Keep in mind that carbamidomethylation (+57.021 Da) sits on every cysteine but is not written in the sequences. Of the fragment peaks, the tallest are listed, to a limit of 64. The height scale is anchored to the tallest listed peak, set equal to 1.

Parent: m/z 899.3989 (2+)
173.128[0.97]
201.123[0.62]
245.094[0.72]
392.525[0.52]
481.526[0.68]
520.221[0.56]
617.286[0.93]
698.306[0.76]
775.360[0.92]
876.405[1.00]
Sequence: SISDPM[+15.9949]FQTGTPETDR - high
Molecular formula: C74H116N20O30S
Theoretical neutral mass: 1796.7887 Da
Explained intensity: 84%
Bonds covered: 5 of 15
Source protein: Ribonucleoside-diphosphate reductase subunit beta (nrdB, Q9I4I2)
Organism: Pseudomonas aeruginosa
Observed mass: 1796.783 Da
Ion assignments: 173.128 = a2, 201.123 = b2, 245.094 = internal-PM[+15.9949], 520.221 = internal-PM[+15.9949]FQ, 617.286 = y5, 698.306 = y12^2+, 775.360 = y7, 876.405 = y8

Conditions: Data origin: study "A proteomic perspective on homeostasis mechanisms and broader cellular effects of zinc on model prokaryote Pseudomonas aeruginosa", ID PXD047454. Sample species: Pseudomonas aeruginosa PAO1. Conditions of this sample: material: cells; medium: M9 minimal medium; time: 16 h (mid-log phase). Protein digestion was performed with trypsin. MS instrument: Q Exactive.